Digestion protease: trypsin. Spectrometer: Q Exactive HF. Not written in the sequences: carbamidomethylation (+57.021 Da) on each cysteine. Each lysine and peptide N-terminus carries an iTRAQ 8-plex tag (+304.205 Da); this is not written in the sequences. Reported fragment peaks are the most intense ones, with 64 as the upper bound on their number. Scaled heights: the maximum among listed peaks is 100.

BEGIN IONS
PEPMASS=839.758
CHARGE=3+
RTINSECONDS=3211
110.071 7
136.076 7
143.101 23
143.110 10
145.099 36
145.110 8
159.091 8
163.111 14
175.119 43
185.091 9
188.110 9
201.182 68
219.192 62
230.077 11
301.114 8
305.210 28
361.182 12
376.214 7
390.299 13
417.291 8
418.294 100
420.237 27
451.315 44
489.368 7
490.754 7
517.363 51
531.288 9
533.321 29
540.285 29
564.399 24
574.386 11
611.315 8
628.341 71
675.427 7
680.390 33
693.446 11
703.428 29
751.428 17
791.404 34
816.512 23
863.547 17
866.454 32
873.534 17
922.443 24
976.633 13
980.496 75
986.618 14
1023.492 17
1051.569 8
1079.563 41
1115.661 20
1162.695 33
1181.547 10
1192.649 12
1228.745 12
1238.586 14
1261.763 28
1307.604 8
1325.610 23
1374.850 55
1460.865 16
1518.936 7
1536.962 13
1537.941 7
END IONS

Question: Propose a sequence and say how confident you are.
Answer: DLFAN[Deamidated]NVLSGGTTMYPGIADR
Match confidence: near certain, 98%

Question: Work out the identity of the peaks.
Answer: b6 at 980.496, y6 at 628.341, y1 at 175.119, b7 at 1079.563, y7 at 791.404, b3 at 680.390, b5 at 866.454, b2 at 533.321, tag ion at 305.210, b1 at 420.237, y8 at 922.443, y13 at 1325.610, y9 at 1023.492, b4 at 751.428, y12 at 1238.586, y3 at 361.182, b8 at 1192.649, y5 at 531.288, y6-NH3 at 611.315, internal-AN[Deamidated]N at 301.114, y13-H2O at 1307.604, a7 at 1051.569, immonium Y at 136.076

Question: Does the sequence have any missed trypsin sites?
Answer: No.

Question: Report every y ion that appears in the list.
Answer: y1, y3, y5, y6, y7, y8, y9, y12 and y13.

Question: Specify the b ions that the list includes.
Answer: b1, b2, b3, b4, b5, b6, b7 and b8.